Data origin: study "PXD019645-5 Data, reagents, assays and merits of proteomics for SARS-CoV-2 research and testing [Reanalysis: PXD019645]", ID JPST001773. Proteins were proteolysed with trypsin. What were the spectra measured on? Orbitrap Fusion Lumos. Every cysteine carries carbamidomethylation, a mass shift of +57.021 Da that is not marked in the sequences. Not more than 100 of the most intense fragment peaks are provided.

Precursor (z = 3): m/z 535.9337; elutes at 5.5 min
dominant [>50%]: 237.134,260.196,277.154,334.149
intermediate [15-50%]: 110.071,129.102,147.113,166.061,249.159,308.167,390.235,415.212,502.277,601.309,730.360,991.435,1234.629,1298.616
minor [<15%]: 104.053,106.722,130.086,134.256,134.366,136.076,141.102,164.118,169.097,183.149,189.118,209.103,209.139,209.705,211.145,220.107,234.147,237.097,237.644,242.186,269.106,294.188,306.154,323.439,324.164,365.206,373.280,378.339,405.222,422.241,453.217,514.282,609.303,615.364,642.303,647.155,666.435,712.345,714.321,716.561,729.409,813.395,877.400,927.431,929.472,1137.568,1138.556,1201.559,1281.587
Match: VHAPPINM(ox)ESVHMK
Assignment confidence: near certain
Other possibilities: nothing close
Theoretical neutral mass: 1604.7803 Da | Order not shown by the fragments: V1-H2, H12-M13
Identified fragments:
237.134: b2
308.167: b3
147.113: y1
1298.616: y11
1234.629: y11-64
110.071: imm H
601.309: y5
415.212: y3
129.102: y1-18
991.435: y8
502.277: b5
730.360: y6
405.222: b4
141.102: int AP-28
615.364: b6
1281.587: y11-17
209.139: a2
130.086: y1-17
927.431: y8-64
1201.559: y10
169.097: int AP
1137.568: y10-64
269.106: int HM
877.400: y7
729.409: b7
813.395: y7-64
422.241: int PPIN
365.206: b7^2+
324.164: int SVH
209.103: int HA
514.282: y4
712.345: y6-18
306.154: int HAP
183.149: int PI-28
211.145: int PI
104.053: imm M